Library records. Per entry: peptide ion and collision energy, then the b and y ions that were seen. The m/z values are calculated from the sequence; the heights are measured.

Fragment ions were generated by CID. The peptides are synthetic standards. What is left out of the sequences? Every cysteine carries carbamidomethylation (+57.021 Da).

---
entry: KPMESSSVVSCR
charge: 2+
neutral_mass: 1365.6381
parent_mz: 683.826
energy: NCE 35
m_z: [226.15,335.15,354.18,357.20,374.17,422.18,441.21,486.24,505.73,516.76,521.25,571.25,573.27,596.77,619.78,620.32,660.30,707.35,747.33,794.38,846.40,881.41,945.47,1010.46,1032.50,1141.50,1192.53,1238.55]
I: [0.097,0.023,0.001,0.029,0.004,0.201,0.066,0.064,0.005,0.003,0.206,0.022,0.056,0.006,1.000,1.000,0.059,0.141,0.042,0.198,0.090,0.639,0.148,0.699,0.026,0.500,0.031,0.513]
label: ["b2","y2","y6^2","b3","b7^2","y3","y8^2","b4","y9^2","b10^2","y4","y10^2","b5","b11^2","y11^2","y5","b6","y6","b7","y7","b8","y8","b9","y9","b10","y10","b11","y11"]

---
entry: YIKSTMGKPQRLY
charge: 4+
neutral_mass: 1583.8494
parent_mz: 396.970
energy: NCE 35
m_z: [182.08,203.13,226.14,246.64,268.83,277.15,287.84,290.17,295.17,297.17,303.83,331.52,336.18,338.69,362.69,365.20,391.20,405.25,431.25,436.91,451.27,468.60,474.60,492.28,496.77,503.77,547.29,567.80,579.32,590.81,593.33,645.85,654.86,676.38,724.37,781.39,861.49,992.53]
I: [0.031,0.002,0.001,0.008,0.003,0.058,0.001,0.004,0.003,0.031,0.001,0.070,0.007,0.076,0.018,0.025,0.003,0.007,0.903,0.979,0.004,0.186,1.000,0.015,0.325,0.015,0.063,0.003,0.005,0.210,0.033,0.001,0.015,0.106,0.001,0.001,0.002,0.001]
label: ["y1","b3^2","y3^2","b4^2","y6^3","b2","y7^3","y4^2","y2","b5^2","b8^3","y8^3","b9^3","y5^2","b6^2","y9^3","b7^2","b3","y7^2","y11^3","y3","b12^3","y12^3","b4","y8^2","b9^2","y9^2","b10^2","y4","y10^2","b5","b11^2","y11^2","y5","b6","b7","y7","y8"]

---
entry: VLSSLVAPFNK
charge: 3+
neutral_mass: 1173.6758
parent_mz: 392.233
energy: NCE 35
m_z: [131.08,147.11,213.16,253.14,261.16,288.66,300.19,338.19,387.22,408.22,481.77,500.31,505.28,538.31,576.31,599.38,670.41,675.38,875.50]
I: [0.021,0.041,0.059,0.651,0.057,0.448,0.188,0.183,0.004,0.045,0.131,0.374,1.000,0.040,0.416,0.468,0.099,0.042,0.001]
label: ["y2^2","y1","b2","y4^2","y2","y5^2","b3","y6^2","b4","y3","y9^2","b5","y4","y10^2","y5","b6","b7","y6","y8"]

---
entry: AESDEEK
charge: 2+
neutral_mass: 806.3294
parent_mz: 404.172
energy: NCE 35
m_z: [147.11,201.09,276.16,288.12,304.13,368.65,520.22,532.19,607.26,661.23,736.30]
I: [0.015,0.355,0.043,0.015,0.010,0.018,0.034,0.033,1.000,0.017,0.027]
label: ["y1","b2","y2","b3","y5^2","y6^2","y4","b5","y5","b6","y6"]

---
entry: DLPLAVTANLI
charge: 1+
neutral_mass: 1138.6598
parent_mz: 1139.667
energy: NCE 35
m_z: [326.17,359.23,430.27,439.26,510.29,531.31,609.36,630.38,701.42,710.41,781.45,814.50,895.49,911.56,1008.57,1024.64]
I: [0.001,0.001,0.001,0.003,0.018,0.013,0.071,0.012,0.012,0.042,0.092,0.002,0.118,0.091,1.000,0.004]
label: ["b3","y3","y4","b4","b5","y5","b6","y6","y7","b7","b8","y8","b9","y9","b10","y10"]

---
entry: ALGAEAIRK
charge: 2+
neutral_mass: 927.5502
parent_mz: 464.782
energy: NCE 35
m_z: [147.11,185.13,242.15,244.17,303.21,308.69,313.19,344.21,372.72,391.73,416.30,429.26,442.23,487.34,513.27,616.38,626.35,687.41,744.44,782.45,857.52]
I: [0.024,0.150,0.134,0.003,0.086,0.030,0.060,0.073,1.000,0.019,0.111,0.288,0.055,0.288,0.037,0.412,0.017,0.083,0.780,0.123,0.004]
label: ["y1","b2","b3","y4^2","y2","y5^2","b4","y6^2","y7^2","b8^2","y3","y8^2","b5","y4","b6","y5","b7","y6","y7","b8","y8"]

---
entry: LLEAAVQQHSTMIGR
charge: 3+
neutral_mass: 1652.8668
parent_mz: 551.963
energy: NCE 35
m_z: [173.12,175.12,227.18,232.14,289.16,345.22,356.22,401.21,427.26,465.23,476.26,498.29,529.26,539.29,577.31,578.80,597.36,614.32,649.84,655.33,664.34,714.36,725.42,740.38,770.90,801.40,853.48,929.46,990.54]
I: [0.005,0.006,0.078,0.003,0.010,0.007,0.025,0.012,0.024,0.070,0.030,0.033,0.089,0.119,0.008,0.070,0.020,0.133,0.133,0.003,0.028,1.000,0.011,0.006,0.039,0.005,0.004,0.010,0.002]
label: ["y3^2","y1","b2","y2","y5^2","y3","b3","y7^2","b4","y8^2","y4","b5","y9^2","b10^2","y5","y10^2","b6","y11^2","y12^2","b12^2","y6","y13^2","b7","b14^2","y14^2","y7","b8","y8","b9"]

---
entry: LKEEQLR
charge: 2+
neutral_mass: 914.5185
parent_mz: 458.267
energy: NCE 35
m_z: [175.12,242.19,288.20,314.67,337.68,371.21,371.23,401.72,416.26,500.27,545.30,628.33,674.35,741.41,802.44]
I: [0.029,0.140,0.023,0.001,0.002,0.065,0.065,0.358,0.073,0.026,0.162,0.011,1.000,0.031,0.018]
label: ["y1","b2","y2","b5^2","y5^2","b6^2","b3","y6^2","y3","b4","y4","b5","y5","b6","y6"]

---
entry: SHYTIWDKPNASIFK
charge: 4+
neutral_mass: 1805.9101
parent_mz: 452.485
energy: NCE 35
m_z: [147.11,194.58,204.14,225.10,245.11,247.65,283.17,294.18,301.65,302.18,340.19,340.52,388.16,388.72,394.69,407.27,414.87,438.55,440.24,452.77,467.56,473.93,489.21,494.30,505.25,510.28,516.25,528.28,554.28,564.78,565.33,602.29,621.80,657.32,659.86,679.38,700.83,710.39,757.38,776.43,788.37,903.40,904.53,1019.55,1031.49]
I: [0.011,0.001,0.002,0.028,0.258,0.015,0.013,0.033,0.288,0.118,0.014,0.014,0.044,0.044,0.009,0.059,0.004,0.023,0.091,0.001,0.024,0.004,0.974,0.045,0.004,0.709,0.013,0.013,0.008,0.013,0.031,1.000,0.055,0.073,0.011,0.021,0.011,0.001,0.004,0.098,0.002,0.001,0.001,0.001,0.001]
label: ["y1","b3^2","y3^2","b2","b4^2","y4^2","y5^2","y2","b5^2","y8^3","y6^2","y9^3","b3","y7^2","b6^2","y3","b10^3","b11^3","y11^3","y8^2","b12^3","y12^3","b4","y4","b13^3","y9^2","b8^2","y13^3","b14^3","b9^2","y5","b5","b10^2","b11^2","y11^2","y6","b12^2","y12^2","b13^2","y7","b6","b7","y8","y9","b8"]

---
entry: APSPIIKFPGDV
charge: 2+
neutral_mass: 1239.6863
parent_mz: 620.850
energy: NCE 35
m_z: [233.11,256.13,290.13,353.18,354.23,387.19,388.22,444.76,466.27,476.29,493.29,504.80,534.26,536.81,562.31,579.35,585.33,662.35,707.45,775.43,854.51,888.52,951.57,985.57,1008.59,1072.60,1123.61,1169.66]
I: [0.033,0.197,0.013,0.018,0.003,0.459,0.064,0.069,0.092,0.042,1.000,0.031,0.218,0.835,0.607,0.242,0.303,0.555,0.103,0.580,0.363,0.190,0.014,0.770,0.040,0.362,0.042,0.004]
label: ["y2","b3","y3","b4","b7^2","y4","y7^2","y8^2","b5","b9^2","y9^2","b10^2","y5","y10^2","b11^2","b6","y11^2","y6","b7","y7","b8","y8","b9","y9","b10","y10","b11","y11"]

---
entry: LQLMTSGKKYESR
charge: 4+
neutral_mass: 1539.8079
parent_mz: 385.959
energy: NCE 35
m_z: [131.58,175.12,196.10,228.12,242.15,262.15,277.63,289.83,318.84,329.86,341.68,355.23,384.21,391.19,396.20,405.73,430.24,434.24,456.24,476.58,477.75,486.27,494.29,528.28,554.26,587.32,593.80,640.34,650.34,674.35,682.35,859.47,867.47]
I: [0.017,0.004,0.001,0.002,0.097,0.015,0.011,0.003,0.013,0.002,0.007,0.016,0.001,0.006,0.002,0.004,0.002,1.000,0.007,0.147,0.088,0.009,0.003,0.263,0.011,0.001,0.037,0.001,0.003,0.001,0.004,0.001,0.001]
label: ["y2^2","y1","y3^2","y5^3","b2","y2","y4^2","y7^3","y8^3","b9^3","y5^2","b3","b10^3","y3","y10^3","y6^2","b8^2","y7^2","b12^3","y12^3","y8^2","b4","b9^2","y9^2","y4","b5","y10^2","b11^2","y11^2","b6","y5","b8","y7"]

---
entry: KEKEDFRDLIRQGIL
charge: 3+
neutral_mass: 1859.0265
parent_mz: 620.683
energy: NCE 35
m_z: [245.19,258.14,302.21,350.23,386.24,389.19,430.27,464.28,467.24,515.28,524.76,542.34,581.30,586.37,615.87,630.31,673.38,699.45,715.89,737.90,777.38,801.95,808.43,812.54,864.97,866.47,927.56,933.48,1048.51,1083.66,1161.59,1230.73]
I: [0.040,0.035,0.006,0.010,0.029,0.004,0.029,0.016,0.045,0.063,0.054,0.066,0.039,0.104,0.722,0.673,0.151,0.069,0.032,0.136,0.022,0.980,0.052,0.266,0.167,1.000,0.198,0.004,0.001,0.014,0.001,0.008]
label: ["y2","b2","y3","y6^2","b3","b6^2","y4","y8^2","b7^2","b4","b8^2","y9^2","b9^2","y5","y10^2","b5","y11^2","y6","b11^2","y12^2","b6","y13^2","b13^2","y7","b14^2","y14^2","y8","b7","b8","y9","b9","y10"]